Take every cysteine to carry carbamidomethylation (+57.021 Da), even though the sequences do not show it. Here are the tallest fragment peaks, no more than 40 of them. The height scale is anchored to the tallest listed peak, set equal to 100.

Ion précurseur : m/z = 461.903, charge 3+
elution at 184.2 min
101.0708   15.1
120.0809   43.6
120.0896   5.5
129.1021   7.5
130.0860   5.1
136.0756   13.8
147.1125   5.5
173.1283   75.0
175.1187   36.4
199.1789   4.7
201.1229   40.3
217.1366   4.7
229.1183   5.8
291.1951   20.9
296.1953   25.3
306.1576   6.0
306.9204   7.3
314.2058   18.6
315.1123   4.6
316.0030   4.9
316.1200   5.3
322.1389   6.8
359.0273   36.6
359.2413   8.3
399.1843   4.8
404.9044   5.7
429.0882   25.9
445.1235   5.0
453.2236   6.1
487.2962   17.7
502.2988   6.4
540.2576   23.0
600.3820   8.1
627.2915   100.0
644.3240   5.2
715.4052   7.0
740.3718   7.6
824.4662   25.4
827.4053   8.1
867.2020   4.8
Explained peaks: y1 +R = 175.1187, y2 +M = 306.1576, y3 +F = 453.2236, y4 +S = 540.2576, y5 +S = 627.2915, y6 +I = 740.3718, y7 +S = 827.4053, b2 +SI = 201.1229, b3 +L = 314.2058, b6 +DQS = 644.3240, b3-H2O = 296.1953, a2 = 173.1283, int. LD = 229.1183, int. SSF = 322.1389, immonium Q = 101.0708, immonium F = 120.0809
Top hit: SILDQSISSFMR (99%)
PTMs: none | Monoisotopic mass: 1382.6864 Da | Share of listed intensity explained: 63% | Organism: Homo sapiens | Neutral mass: 1382.687 Da | Stretches of unproven order: S1-I2, D4-Q5

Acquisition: The sample was taken from Homo sapiens. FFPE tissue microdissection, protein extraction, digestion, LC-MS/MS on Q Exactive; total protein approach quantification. Conditions of this sample: material: colorectal tissue, microdissected cells (FFPE); clinical group: adenoma. Cleavage enzyme: trypsin. The data were collected using HCD fragmentation.